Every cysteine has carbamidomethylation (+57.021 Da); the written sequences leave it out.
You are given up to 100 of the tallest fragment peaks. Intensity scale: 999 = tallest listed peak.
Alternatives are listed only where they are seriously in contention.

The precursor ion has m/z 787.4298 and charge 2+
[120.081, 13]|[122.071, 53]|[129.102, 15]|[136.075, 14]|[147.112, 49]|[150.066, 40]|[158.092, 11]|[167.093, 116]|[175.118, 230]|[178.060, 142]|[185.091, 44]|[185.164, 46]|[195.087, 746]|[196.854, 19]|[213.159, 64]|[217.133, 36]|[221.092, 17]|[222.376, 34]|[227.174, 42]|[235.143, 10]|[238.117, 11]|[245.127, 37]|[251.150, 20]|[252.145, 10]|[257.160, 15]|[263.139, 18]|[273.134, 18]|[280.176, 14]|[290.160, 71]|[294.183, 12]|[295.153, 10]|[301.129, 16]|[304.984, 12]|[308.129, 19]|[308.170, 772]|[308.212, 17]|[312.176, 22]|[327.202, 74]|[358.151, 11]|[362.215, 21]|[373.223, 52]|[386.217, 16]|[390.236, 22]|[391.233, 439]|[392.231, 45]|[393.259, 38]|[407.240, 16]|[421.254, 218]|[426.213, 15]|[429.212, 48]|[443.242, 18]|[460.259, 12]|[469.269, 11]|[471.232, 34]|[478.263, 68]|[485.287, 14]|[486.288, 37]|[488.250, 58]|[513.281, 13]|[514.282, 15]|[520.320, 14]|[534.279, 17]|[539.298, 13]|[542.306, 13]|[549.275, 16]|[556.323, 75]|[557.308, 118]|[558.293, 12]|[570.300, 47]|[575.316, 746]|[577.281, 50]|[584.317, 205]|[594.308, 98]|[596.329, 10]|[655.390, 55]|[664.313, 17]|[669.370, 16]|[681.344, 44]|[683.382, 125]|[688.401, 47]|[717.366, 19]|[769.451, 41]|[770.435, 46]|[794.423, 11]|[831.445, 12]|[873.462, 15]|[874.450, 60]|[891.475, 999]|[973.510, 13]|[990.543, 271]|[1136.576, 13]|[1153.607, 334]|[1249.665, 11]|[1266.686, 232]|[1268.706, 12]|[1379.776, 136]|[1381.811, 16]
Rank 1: GHLLYVPLSPGQHR - 99%
Formula: C72H112N22O18; Error: -4.7 ppm; Intensity explained: 64%; Cleavages seen: 10 of 13; Protein match: Phosphoribosylformylglycinamidine synthase (Pfas, Q5SUR0); Protein positions: 848-861; Protein's organism: Mus musculus; Order taken from the database: G1-H2, P10-Q12
Peak identities: 891.475 -> y8 | 308.170 -> b3 | 195.087 -> b2 | 1153.607 -> y10 | 990.543 -> y9 | 1266.686 -> y11 | 175.118 -> y1 | 421.254 -> b4 | 584.317 -> b5 | 1379.776 -> y12 | 683.382 -> b6 | 167.093 -> a2 | 594.308 -> y5 | 556.323 -> a5 | 290.160 -> b3-H2O | 874.450 -> y8-NH3 | 655.390 -> a6 | 577.281 -> y5-NH3 | 681.344 -> y6 | 185.091 -> internal SP | 227.174 -> internal LL | 393.259 -> a4 | 312.176 -> y2 | 390.236 -> internal LLY | 251.150 -> internal HL | 263.139 -> internal YV | 664.313 -> y6-NH3 | 873.462 -> y8-H2O | 280.176 -> a3 | 136.075 -> imm. Y | 973.510 -> y9-NH3 | 1136.576 -> y10-NH3 | 794.423 -> y7 | 1249.665 -> y11-NH3 | 158.092 -> y1-NH3 | 295.153 -> y2-NH3 | 235.143 -> internal YV-CO

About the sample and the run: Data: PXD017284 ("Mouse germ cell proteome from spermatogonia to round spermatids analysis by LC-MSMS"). The specimen is from Mus musculus. Sample details: material: male germ cells; fraction: fraction 5. Cleaved with trypsin. These are HCD spectra acquired on Q Exactive HF.